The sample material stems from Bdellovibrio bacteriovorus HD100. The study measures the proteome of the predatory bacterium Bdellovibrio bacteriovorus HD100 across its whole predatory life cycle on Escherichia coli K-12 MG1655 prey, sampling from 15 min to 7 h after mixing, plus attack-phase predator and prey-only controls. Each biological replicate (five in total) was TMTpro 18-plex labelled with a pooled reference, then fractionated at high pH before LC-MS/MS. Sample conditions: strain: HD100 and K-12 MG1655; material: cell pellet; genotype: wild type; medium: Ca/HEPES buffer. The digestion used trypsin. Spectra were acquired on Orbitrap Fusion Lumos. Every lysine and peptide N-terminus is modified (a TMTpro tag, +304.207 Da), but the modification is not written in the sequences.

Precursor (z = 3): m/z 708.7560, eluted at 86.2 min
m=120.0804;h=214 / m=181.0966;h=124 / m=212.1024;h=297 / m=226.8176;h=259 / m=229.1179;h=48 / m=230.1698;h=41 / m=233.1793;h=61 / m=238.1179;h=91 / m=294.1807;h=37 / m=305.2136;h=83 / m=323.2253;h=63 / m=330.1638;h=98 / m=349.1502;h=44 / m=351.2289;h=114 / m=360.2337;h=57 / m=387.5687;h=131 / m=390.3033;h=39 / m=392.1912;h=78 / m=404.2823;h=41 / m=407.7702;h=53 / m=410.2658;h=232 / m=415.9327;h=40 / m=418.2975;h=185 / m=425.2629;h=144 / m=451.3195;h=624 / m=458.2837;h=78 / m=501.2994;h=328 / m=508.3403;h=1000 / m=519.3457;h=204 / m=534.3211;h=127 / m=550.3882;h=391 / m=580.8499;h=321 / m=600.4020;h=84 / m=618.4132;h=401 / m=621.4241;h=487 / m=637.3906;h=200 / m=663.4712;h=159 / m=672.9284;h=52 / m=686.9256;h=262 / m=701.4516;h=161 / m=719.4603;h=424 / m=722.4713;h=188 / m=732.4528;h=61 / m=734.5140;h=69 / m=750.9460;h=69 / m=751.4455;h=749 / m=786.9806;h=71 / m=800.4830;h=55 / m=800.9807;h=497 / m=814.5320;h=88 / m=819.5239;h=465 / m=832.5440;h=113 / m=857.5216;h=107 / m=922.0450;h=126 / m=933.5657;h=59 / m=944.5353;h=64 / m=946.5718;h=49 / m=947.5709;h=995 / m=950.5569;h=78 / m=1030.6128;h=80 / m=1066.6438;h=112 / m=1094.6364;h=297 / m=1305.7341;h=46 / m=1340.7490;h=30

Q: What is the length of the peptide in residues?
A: 14 residues in total.

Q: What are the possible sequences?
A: {"LTVTIDFPNPTIGK": "very strong, 99%"}

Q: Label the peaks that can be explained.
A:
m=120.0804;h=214 [F immonium] / m=181.0966;h=124 [n/a] / m=212.1024;h=297 [internal PN] / m=226.8176;h=259 [n/a] / m=229.1179;h=48 [internal ID] / m=230.1698;h=41 [n/a] / m=233.1793;h=61 [n/a] / m=238.1179;h=91 [n/a] / m=294.1807;h=37 [n/a] / m=305.2136;h=83 [intact tag] / m=323.2253;h=63 [n/a] / m=330.1638;h=98 [internal TID] / m=349.1502;h=44 [n/a] / m=351.2289;h=114 [n/a] / m=360.2337;h=57 [n/a] / m=387.5687;h=131 [n/a] / m=390.3033;h=39 [a1] / m=392.1912;h=78 [n/a] / m=404.2823;h=41 [n/a] / m=407.7702;h=53 [n/a] / m=410.2658;h=232 [y5²⁺] / m=415.9327;h=40 [n/a] / m=418.2975;h=185 [b1] / m=425.2629;h=144 [n/a] / m=451.3195;h=624 [y1] / m=458.2837;h=78 [y6-H2O²⁺] / m=501.2994;h=328 [n/a] / m=508.3403;h=1000 [y2] / m=519.3457;h=204 [b2] / m=534.3211;h=127 [n/a] / m=550.3882;h=391 [n/a] / m=580.8499;h=321 [n/a] / m=600.4020;h=84 [b3-H2O] / m=618.4132;h=401 [b3] / m=621.4241;h=487 [y3] / m=637.3906;h=200 [n/a] / m=663.4712;h=159 [n/a] / m=672.9284;h=52 [n/a] / m=686.9256;h=262 [n/a] / m=701.4516;h=161 [b4-H2O] / m=719.4603;h=424 [b4] / m=722.4713;h=188 [y4] / m=732.4528;h=61 [n/a] / m=734.5140;h=69 [n/a] / m=750.9460;h=69 [n/a] / m=751.4455;h=749 [n/a] / m=786.9806;h=71 [n/a] / m=800.4830;h=55 [n/a] / m=800.9807;h=497 [n/a] / m=814.5320;h=88 [b5-H2O] / m=819.5239;h=465 [y5] / m=832.5440;h=113 [b5] / m=857.5216;h=107 [n/a] / m=922.0450;h=126 [n/a] / m=933.5657;h=59 [y6] / m=944.5353;h=64 [n/a] / m=946.5718;h=49 [n/a] / m=947.5709;h=995 [b6] / m=950.5569;h=78 [n/a] / m=1030.6128;h=80 [y7] / m=1066.6438;h=112 [a7] / m=1094.6364;h=297 [b7] / m=1305.7341;h=46 [b9] / m=1340.7490;h=30 [n/a]

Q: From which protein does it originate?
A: UDP-3-O-acyl-N-acetylglucosamine deacetylase (lpxC, Q6MKC0), residues 154 to 167.

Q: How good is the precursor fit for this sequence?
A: m/z (calc) = 708.7569; error = -1.2 ppm.

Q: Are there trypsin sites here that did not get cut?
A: No, none.

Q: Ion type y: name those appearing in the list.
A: y1, y2, y3, y4, y5, y6 and y7.